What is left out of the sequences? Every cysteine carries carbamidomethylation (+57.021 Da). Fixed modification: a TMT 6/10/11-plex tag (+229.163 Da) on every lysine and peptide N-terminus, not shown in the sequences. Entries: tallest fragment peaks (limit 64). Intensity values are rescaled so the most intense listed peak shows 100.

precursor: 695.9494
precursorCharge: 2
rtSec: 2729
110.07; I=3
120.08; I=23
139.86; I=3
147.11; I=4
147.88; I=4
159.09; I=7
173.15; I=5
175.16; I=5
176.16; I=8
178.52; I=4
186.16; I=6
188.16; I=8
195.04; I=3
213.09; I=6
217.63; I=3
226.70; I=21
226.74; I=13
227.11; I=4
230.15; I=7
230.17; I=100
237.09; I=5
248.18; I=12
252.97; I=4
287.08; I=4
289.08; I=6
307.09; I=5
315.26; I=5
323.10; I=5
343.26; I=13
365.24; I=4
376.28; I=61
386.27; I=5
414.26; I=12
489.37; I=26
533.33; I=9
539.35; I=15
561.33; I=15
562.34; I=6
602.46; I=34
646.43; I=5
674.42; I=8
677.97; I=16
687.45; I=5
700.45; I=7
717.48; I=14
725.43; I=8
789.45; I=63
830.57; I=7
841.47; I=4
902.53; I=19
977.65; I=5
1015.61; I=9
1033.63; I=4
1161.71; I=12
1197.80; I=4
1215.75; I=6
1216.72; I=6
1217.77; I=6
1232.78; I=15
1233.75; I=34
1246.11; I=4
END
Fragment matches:
230.17 whole tag
789.45 b5
376.28 y1
602.46 y3
489.37 y2
120.08 immonium F
902.53 b6
561.33 b3
717.48 y4
414.26 b2
1015.61 b7
533.33 a3
674.42 b4
700.45 y4-17
830.57 y5
562.34 b3 iso1
977.65 y6
646.43 a4
386.27 a2
687.45 precursor-17(2+)
Hits:
1. PSFLDILK (firm)
Modified residues: only the fixed ones
Formula: C61[13C]8H113N11[15N]2O16
Explained intensity: 58%
Neutral mass: 1389.884 Da
Order taken from the database: P1-S2

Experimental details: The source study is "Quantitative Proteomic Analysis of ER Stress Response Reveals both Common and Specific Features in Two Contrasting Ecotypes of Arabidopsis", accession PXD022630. organism=Arabidopsis thaliana. Cleaved with trypsin. MS/MS on Q Exactive, fragmentation by HCD.